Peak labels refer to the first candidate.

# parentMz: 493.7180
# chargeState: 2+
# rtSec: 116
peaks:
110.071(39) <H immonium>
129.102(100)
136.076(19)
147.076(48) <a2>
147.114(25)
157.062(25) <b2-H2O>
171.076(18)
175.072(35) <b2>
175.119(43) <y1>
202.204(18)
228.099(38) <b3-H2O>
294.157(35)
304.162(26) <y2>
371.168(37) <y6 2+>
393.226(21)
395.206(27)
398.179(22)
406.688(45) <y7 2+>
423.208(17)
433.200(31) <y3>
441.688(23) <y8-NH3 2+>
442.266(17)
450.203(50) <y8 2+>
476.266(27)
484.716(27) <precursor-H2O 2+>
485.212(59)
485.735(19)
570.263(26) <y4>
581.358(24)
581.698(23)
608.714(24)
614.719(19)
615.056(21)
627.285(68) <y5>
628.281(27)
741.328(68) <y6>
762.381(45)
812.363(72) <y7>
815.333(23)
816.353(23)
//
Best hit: SSANGHEER (0.99)
Modified residues: none | Molecular formula: C37H59N15O17 | Theoretical neutral mass: 985.4213 Da | Matched intensity: 52% | Backbone bonds with an ion: 8 of 8 | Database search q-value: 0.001 | Source protein: RNA-binding protein 39 (RBM39, Q14498) | Residues: 23-31 | Organism: Homo sapiens | Residues the ladder does not order: none

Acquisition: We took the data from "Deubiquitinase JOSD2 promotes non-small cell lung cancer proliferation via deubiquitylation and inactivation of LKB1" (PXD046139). Sample organism: Homo sapiens. The study asks how the deubiquitinase JOSD2 promotes non-small cell lung cancer growth, and it identifies LKB1 as a substrate whose kinase activity JOSD2 suppresses. Enzyme used for proteolysis: trypsin. Instrument used: Q Exactive Plus. Fragmentation used: HCD.